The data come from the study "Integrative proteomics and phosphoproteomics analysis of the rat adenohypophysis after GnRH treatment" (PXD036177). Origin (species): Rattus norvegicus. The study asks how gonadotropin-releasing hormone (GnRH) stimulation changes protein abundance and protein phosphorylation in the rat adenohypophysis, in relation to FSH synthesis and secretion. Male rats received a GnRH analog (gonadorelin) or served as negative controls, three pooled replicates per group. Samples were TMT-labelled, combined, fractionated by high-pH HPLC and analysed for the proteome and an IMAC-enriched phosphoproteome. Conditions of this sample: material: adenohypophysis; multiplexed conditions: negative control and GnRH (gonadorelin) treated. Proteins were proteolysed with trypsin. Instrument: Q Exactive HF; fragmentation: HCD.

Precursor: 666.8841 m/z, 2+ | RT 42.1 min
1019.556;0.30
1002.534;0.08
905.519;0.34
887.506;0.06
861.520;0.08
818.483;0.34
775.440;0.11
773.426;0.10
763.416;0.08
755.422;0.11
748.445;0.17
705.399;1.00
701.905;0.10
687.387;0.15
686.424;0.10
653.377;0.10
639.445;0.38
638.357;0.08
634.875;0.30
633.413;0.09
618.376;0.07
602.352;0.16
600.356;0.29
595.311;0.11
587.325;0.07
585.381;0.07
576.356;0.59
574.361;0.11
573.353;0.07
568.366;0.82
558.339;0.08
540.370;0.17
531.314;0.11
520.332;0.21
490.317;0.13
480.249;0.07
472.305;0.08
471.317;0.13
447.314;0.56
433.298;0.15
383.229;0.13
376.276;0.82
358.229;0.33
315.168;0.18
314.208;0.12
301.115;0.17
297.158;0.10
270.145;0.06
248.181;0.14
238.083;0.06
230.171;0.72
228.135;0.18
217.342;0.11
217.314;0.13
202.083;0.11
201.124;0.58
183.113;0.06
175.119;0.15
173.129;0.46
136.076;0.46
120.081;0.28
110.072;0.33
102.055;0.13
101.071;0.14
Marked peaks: 102.055 is immonium E, 173.129 is a2, 183.113 is b2-H2O, 201.124 is b2, 230.171 is intact tag, 297.158 is LNS-H2O internal, 314.208 is b3, 315.168 is LNS internal, 376.276 is y1, 447.314 is y2, 576.356 is y3, 687.387 is y4-H2O, 705.399 is y4, 818.483 is y5, 887.506 is y6-H2O, 905.519 is y6, 1002.534 is y7-NH3, 1019.556 is y7
Proposed sequence: SLLNSLEEAK(+229.16) - very strong, 99%
Modified residues: a TMT 6/10/11-plex tag on K10
Chemical formula: C55[13C]4H102N13[15N]O20
Calculated mass: 1331.7499 Da
Mass error: +2.8 ppm
Bond coverage: 8 of 9
Neutral mass: 1331.754 Da
Order taken from the database: S1-L2